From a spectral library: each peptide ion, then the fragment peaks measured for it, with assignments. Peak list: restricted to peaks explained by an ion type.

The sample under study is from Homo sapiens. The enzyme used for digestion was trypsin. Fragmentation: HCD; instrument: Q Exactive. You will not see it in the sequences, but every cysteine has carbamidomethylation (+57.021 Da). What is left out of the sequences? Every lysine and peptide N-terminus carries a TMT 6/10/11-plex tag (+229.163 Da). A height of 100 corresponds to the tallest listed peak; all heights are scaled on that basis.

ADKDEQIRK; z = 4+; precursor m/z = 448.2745
230.170[100%] tag ion
301.207[10%] b1
376.276[40%] y1
387.265[7%] y4^2
416.235[21%] b2
444.763[51%] b4^2
451.785[44%] y5^2
509.284[31%] b5^2
515.350[19%] y2-NH3
573.313[17%] b6^2
628.435[7%] y3-NH3
Chance of being right: 0.99

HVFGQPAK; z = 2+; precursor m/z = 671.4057
226.118[5%] QP internal
230.170[100%] tag ion
339.235[24%] a1
367.229[54%] b1
376.275[32%] y1
466.298[32%] b2
526.353[12%] y3-H2O
544.364[63%] y3
613.365[13%] b3
655.394[4%] y4-NH3
729.444[15%] y5
770.453[7%] a5
798.449[27%] b5
876.514[37%] y6
975.582[19%] y7
Chance of being right: 0.98

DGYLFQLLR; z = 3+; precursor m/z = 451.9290
120.081[78%] immonium F
136.076[12%] immonium Y
158.093[8%] y1-NH3
175.119[32%] y1
214.155[4%] QL-CO internal
230.171[7%] tag ion
242.150[4%] QL internal
271.176[11%] y2-NH3
276.134[14%] FQ internal
288.203[14%] y2
345.198[16%] b1
374.224[11%] a2
384.261[4%] y3-NH3
389.218[4%] LFQ internal
401.288[25%] y3
402.219[54%] b2
511.336[8%] y4-H2O
512.319[16%] y4-NH3
529.346[38%] y4
537.288[76%] a3
565.282[100%] b3
650.372[16%] a4
676.414[28%] y5
678.367[35%] b4
797.438[3%] a5
825.435[4%] b5
Chance of being right: 0.99

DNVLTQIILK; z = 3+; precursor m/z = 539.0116
230.114[11%] TQ internal
230.170[34%] tag ion
345.197[8%] b1
376.276[76%] y1
431.246[5%] a2
459.240[48%] b2
489.360[90%] y2
530.314[31%] a3
558.309[100%] b3
602.444[55%] y3
671.393[40%] b4
715.529[14%] y4
754.430[25%] b5-H2O
772.442[19%] b5
872.505[6%] a6
882.488[11%] b6-H2O
900.499[29%] b6
Chance of being right: 0.99

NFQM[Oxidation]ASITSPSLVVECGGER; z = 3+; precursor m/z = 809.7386
175.119[15%] y1
230.170[50%] tag ion
280.165[25%] PSL-H2O internal
298.176[14%] PSL internal
344.213[26%] b1
491.282[12%] b2
578.235[38%] y5
619.338[45%] b3
707.277[28%] y6
806.345[80%] y7
860.445[38%] b6-CH4SO
905.414[63%] y8
1018.501[14%] y9
1105.525[43%] y10
1202.582[100%] y11
1289.615[50%] y12
1390.661[38%] y13
Chance of being right: 0.90